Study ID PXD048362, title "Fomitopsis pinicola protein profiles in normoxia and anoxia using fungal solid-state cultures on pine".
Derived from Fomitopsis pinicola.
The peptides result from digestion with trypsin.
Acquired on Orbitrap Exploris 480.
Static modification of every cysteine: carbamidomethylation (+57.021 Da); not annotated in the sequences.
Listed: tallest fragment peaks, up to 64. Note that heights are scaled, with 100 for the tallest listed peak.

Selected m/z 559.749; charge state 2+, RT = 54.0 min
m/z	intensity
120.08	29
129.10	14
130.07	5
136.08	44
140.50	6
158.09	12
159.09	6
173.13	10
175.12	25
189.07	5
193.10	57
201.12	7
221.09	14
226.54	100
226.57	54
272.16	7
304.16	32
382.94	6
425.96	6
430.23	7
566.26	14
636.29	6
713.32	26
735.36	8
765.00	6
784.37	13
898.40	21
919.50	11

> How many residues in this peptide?
Its length is 9 residues.

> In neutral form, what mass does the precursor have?
The m/z less the proton mass (1.00728), all multiplied by 2, is 1117.483 Da.

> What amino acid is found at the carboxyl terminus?
The residue is arginine (R).

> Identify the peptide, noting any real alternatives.
GYNAFFDER
Probability: 99%
Alternatives: n/a

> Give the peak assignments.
[(120.08, "Imm-F"), (136.08, "Imm-Y"), (158.09, "y1-NH3"), (175.12, "y1"), (193.10, "a2"), (221.09, "b2"), (304.16, "y2"), (566.26, "y4"), (713.32, "y5"), (784.37, "y6"), (898.40, "y7")]